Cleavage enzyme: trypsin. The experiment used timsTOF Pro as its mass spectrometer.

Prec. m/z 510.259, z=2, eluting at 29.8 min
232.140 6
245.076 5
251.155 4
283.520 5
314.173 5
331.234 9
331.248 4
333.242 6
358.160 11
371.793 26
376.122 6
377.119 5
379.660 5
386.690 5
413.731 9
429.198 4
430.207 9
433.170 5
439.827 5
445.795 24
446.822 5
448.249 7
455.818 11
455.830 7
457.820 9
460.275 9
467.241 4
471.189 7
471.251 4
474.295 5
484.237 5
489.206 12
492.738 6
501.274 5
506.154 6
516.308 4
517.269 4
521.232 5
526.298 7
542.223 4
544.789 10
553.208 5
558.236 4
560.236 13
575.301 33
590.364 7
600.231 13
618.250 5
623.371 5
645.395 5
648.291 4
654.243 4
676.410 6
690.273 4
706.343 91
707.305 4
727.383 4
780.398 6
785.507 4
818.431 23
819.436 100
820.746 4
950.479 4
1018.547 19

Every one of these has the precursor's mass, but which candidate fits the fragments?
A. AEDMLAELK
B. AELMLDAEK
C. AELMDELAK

(C)
The matched b and y ions number 3 for A, 4 for B and 7 for C.

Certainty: 99%
Annotated peaks: 245.076 is DE internal, 314.173 is b3, 331.234 is y3, 358.160 is DEL internal, 429.198 is DELA internal, 460.275 is y4, 542.223 is b5-H2O, 560.236 is b5, 575.301 is y5, 706.343 is y6, 819.436 is y7